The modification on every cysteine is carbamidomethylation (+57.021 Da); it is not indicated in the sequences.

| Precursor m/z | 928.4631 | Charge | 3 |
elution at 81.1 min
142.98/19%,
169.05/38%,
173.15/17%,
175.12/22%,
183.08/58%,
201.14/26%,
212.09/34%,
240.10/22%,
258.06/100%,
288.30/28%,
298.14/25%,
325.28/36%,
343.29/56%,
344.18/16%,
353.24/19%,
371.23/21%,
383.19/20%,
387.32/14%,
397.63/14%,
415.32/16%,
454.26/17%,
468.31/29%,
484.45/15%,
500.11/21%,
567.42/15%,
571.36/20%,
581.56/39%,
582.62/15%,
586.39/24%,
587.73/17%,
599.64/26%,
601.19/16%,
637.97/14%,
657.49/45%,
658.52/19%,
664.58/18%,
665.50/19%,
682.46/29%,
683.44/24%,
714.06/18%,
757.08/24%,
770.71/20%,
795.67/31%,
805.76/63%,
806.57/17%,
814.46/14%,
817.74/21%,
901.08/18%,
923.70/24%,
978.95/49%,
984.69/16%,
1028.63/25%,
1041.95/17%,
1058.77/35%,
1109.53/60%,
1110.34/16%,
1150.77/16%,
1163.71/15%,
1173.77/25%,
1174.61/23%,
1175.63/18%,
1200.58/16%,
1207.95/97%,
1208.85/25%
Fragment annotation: 175.12 y1+, 1173.77 y10+, 978.95 y18++, 1058.77 y19++, 1109.53 y20++, 201.14 b2+, 258.06 b3+, 371.23 b4+, 468.31 b5+, 567.42 b6+, 183.08 b2-H2O+, 240.10 b3-H2O+, 353.24 b4-H2O+, 173.15 a2+, 1174.61 y10+ isotope
Match: EAGLPVTCGVSVNNLVLNEGDIGHYR
Probability correct: 90%
Elemental formula: C119H191N35O40S
Calculated monoisotopic mass: 2782.3708 Da
Error: -1.2 ppm
Bond coverage: 9 of 25
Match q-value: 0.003
Precursor neutral mass: 2782.367 Da

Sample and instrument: Biological source: Methylorubrum extorquens PA1. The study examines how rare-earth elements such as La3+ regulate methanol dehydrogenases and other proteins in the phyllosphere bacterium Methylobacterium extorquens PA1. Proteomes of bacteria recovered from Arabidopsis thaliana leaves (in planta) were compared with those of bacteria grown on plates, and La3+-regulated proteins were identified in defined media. Sample details: strain: PA1; material: bacterial cells. Protease for the digest: trypsin. Fragmentation was carried out by HCD, with Orbitrap Fusion as the instrument. Expect fragment mass errors of up to 0.5 m/z.